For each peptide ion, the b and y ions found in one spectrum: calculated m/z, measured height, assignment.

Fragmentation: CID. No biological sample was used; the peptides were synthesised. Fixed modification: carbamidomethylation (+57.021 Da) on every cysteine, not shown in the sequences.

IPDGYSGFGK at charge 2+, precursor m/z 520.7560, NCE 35
147.113	1	y1
204.134	1	y2
211.144	2	b2
248.132	1	y5^2
326.171	1	b3
329.663	1	y6^2
351.203	1	y3
358.174	1	y7^2
383.193	1	b4
408.224	1	y4
415.688	1	y8^2
464.214	100	y9^2
495.256	3	y5
546.256	1	b5
633.288	1	b6
658.320	1	y6
690.309	1	b7
715.341	5	y7
830.368	14	y8
837.378	1	b8
894.399	1	b9
927.421	14	y9

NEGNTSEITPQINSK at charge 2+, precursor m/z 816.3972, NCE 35
234.145	1	y2
244.093	1	b2
301.114	1	b3
348.188	10	y3
415.157	3	b4
461.272	5	y4
515.282	1	y9^2
516.205	4	b5
589.330	2	y5
603.237	2	b6
609.322	1	y11^2
666.344	1	y12^2
686.383	100	y6
694.854	6	y13^2
732.279	6	b7
759.376	4	y14^2
787.431	62	y7
845.364	10	b8
900.515	21	y8
946.411	20	b9
1029.557	14	y9
1043.464	1	b10
1116.589	19	y10
1171.523	3	b11
1217.637	9	y11
1284.607	9	b12
1331.680	3	y12
1388.702	6	y13
1398.650	3	b13
1485.682	2	b14

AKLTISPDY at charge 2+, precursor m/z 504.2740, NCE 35
182.081	5	y1
200.139	4	b2
264.181	1	b5^2
297.108	2	y2
313.223	2	b3
356.224	1	b7^2
394.161	17	y3
414.271	9	b4
468.755	1	y8^2
481.193	100	y4
527.355	78	b5
594.277	5	y5
614.387	14	b6
695.325	4	y6
711.440	1	b7
808.409	9	y7
826.467	12	b8
936.504	1	y8

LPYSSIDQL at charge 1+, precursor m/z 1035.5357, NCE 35
374.207	4	b3
375.187	3	y3
461.239	8	b4
488.271	2	y4
548.271	15	b5
575.304	3	y5
661.356	26	b6
662.336	12	y6
776.383	100	b7
825.399	8	y7
904.441	57	b8
922.452	25	y8

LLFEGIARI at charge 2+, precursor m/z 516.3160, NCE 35
227.175	33	b2
265.176	1	y5^2
288.203	10	y2
359.240	22	y3
374.244	11	b3
403.232	43	y7^2
450.769	100	b8^2
459.774	3	y8^2
472.324	8	y4
503.286	22	b4
529.346	51	y5
560.308	4	b5
658.388	27	y6
673.392	12	b6
744.429	5	b7
805.457	97	y7
900.530	12	b8
918.541	3	y8

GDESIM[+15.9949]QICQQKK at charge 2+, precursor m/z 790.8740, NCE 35
275.208	7	y2
302.098	7	b3
389.130	10	b4
403.266	6	y3
466.753	8	y7^2
502.214	14	b5
531.325	10	y4
540.270	25	y8^2
596.812	15	y9^2
640.328	42	y10^2
649.250	3	b6
691.356	73	y5
704.850	100	y11^2
762.363	22	y12^2
777.308	13	b7
804.440	26	y6
890.392	13	b8
932.498	27	y7
1050.423	7	b9
1079.534	46	y8
1178.482	8	b10
1192.618	6	y9
1279.650	2	y10
1306.540	12	b11
1434.635	8	b12